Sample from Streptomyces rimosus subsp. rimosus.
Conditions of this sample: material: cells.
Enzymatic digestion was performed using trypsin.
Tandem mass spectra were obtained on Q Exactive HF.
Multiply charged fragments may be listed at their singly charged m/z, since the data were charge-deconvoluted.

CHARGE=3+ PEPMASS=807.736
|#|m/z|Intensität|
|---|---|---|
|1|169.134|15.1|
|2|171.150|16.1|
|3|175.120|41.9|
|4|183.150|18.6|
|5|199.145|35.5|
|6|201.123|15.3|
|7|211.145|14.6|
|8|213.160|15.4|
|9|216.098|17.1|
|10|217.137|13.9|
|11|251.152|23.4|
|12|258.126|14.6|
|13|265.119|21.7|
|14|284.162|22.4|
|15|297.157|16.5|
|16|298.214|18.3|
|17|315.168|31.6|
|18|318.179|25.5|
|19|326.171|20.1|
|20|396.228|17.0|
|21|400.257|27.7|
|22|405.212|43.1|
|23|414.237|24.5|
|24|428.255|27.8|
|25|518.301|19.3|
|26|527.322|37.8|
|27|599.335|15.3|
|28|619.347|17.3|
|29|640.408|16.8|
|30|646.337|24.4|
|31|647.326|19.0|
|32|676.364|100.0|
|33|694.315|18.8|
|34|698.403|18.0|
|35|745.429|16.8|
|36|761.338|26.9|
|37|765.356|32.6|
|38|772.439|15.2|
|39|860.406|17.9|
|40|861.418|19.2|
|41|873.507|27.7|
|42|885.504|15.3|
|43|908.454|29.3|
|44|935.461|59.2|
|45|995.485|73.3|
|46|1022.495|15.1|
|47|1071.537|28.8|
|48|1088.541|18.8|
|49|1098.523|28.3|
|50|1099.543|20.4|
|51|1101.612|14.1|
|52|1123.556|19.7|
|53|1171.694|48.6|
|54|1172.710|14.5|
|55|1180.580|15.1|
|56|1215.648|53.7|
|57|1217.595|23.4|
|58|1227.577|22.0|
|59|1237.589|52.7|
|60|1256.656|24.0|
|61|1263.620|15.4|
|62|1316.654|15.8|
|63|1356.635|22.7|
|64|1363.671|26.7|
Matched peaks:
318.179 → y4
405.212 → y5 +S
518.301 → y6 +L
619.347 → y7 +T
676.364 → y8 +G
908.454 → y10 +TM
995.485 → y11 +S
1123.556 → y13 +GA
1180.580 → y14 +G
1237.589 → y15 +G
201.123 → b2 +IS
428.255 → b5 +AGV
527.322 → b6 +V
640.408 → b7 +I
1071.537 → b12
400.257 → a5
216.098 → int. SAG
315.168 → int. SAGV
Peptide call: ISAGVVIGDGSDIGGGASTMGTLSGGGK [very high]
Mods: none; Formula: C99H169N29O39S; Calculated mass: 2420.1853 Da; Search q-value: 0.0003; Protein match: 2,3,4,5-tetrahydropyridine-2,6-dicarboxylate N-succinyltransferase (dapD, A0ABY3Z979); Protein positions: 225-252; Taxon: Streptomyces rimosus; Precursor neutral mass: 2420.186 Da; Order not fixed by the main ion series: I1-S2, A3-V5, G8-D12, G16-A17, T19-M20, G25-K28